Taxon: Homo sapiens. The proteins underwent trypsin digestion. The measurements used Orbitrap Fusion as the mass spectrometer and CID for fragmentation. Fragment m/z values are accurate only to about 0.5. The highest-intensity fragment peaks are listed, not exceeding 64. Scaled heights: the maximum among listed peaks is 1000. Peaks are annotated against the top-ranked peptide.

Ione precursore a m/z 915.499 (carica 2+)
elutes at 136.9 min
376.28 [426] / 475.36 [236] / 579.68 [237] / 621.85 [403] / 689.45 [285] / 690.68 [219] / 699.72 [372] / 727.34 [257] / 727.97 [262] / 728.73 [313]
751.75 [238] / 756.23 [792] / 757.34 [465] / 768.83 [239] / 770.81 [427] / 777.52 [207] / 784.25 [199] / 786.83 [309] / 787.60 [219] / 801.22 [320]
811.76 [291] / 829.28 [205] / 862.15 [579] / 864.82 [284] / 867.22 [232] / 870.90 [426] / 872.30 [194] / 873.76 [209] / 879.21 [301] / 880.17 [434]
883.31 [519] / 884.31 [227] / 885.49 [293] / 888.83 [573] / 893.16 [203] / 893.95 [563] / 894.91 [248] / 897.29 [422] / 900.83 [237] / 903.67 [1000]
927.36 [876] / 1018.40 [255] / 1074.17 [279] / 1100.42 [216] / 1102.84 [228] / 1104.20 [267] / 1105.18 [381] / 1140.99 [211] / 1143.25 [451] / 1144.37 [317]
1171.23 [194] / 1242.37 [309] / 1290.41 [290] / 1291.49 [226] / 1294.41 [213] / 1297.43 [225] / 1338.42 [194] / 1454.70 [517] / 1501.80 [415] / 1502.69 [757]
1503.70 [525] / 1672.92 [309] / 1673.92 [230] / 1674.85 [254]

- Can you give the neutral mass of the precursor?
  The neutral mass is 1828.983 Da, from (m/z − 1.00728) × 2.

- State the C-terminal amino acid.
  Lysine, written K.

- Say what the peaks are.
  376.28 -> y1 +K(tmt) | 475.36 -> y2 +V | 689.45 -> y4 +TL | 903.67 -> y6 +LT | 1501.80 -> y10 | 927.36 -> b5 | 1454.70 -> b10

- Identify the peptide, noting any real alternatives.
  (tmt)-VYC(cam)C(cam)DLTTLVK(tmt) (99%)

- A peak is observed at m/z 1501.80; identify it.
  What appears at m/z 1501.80 is y10, namely the last 10 residues (YCCDLTTLVK), charge 1+.

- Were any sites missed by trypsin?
  No missed sites.

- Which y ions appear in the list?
  y1, y2, y4, y6 and y10.